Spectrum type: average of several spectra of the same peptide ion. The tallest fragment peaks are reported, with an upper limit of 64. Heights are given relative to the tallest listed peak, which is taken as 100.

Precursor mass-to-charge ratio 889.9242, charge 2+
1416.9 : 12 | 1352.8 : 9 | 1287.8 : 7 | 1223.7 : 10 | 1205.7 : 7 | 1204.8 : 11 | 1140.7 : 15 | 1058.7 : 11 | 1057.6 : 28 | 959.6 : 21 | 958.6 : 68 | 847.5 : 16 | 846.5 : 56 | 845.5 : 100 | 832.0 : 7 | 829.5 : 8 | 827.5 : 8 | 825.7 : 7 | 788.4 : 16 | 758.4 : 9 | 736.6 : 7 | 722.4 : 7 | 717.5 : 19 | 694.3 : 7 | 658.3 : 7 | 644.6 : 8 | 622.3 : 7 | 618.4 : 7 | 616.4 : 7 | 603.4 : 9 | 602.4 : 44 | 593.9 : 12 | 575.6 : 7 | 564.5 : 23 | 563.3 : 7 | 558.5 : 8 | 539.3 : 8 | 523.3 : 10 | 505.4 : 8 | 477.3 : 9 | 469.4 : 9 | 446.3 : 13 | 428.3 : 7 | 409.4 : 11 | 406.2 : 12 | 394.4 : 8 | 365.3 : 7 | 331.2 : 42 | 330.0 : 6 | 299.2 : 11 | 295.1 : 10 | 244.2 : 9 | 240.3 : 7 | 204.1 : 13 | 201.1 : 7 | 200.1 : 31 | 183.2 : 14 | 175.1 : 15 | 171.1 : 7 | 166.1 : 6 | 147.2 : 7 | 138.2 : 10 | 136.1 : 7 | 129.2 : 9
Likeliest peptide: AQVEM(+15.99)M(+15.99)VLGADGVDGVR (99%)
Modified residues: oxidation on M5 and oxidation on M6; Residues the ladder does not order: A1-Q2, E4-M5, G12-V13, G15-V16
Assigned peaks:
ion	m/z
y9	845.5
y10	958.6
y9 iso1	846.5
y6	602.4
y3	331.2
b2	200.1
y11	1057.6
y10 iso1	959.6
y7	717.5
y8	788.4
y1	175.1
b2-NH3	183.2
y4	446.3
y12-H2O 2+	593.9
y11 iso1	1058.7
b3	299.2
y12	1204.8
y6 iso1	603.4
y9-H2O	827.5
a6	694.3
b6	722.4
y12 iso1	1205.7

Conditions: Sample organism: Zea mays. Tandem mass spectra were obtained by HCD. Expect fragment mass errors of up to 0.5 m/z.